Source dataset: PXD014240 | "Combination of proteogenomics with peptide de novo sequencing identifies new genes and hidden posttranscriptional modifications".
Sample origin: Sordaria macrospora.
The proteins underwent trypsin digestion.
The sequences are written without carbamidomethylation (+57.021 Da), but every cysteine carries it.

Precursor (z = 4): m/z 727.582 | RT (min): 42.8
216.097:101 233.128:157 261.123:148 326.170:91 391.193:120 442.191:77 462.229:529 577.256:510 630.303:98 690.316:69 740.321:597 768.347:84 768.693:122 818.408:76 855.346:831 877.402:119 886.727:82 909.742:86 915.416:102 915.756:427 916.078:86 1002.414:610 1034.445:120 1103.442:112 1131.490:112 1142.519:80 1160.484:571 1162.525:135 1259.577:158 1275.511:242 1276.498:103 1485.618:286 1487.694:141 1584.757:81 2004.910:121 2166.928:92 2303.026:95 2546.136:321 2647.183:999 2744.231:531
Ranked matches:
1) YPTNEPYRGTDKPLDGTFDYDASER: very strong
Elemental formula: C127H183N33O46; Calculated mass: 2906.2995 Da; Matched intensity: 70%; Bonds covered: 12 of 24; Protein: Ubiquitin carboxyl-terminal hydrolase (SMACR_02561, A0A8S8ZF61); Taxon: Sordaria macrospora
Ions assigned: 216.097 -> int(TN); 233.128 -> a2; 261.123 -> b2; 326.170 -> int(PLD); 391.193 -> y3; 442.191 -> int(PTNE); 462.229 -> y4; 577.256 -> y5; 690.316 -> int(PYRGTD); 740.321 -> y6; 855.346 -> y7; 915.416 -> y16²⁺; 1002.414 -> y8; 1160.484 -> y10; 1275.511 -> y11; 2546.136 -> y22; 2647.183 -> y23; 2744.231 -> y24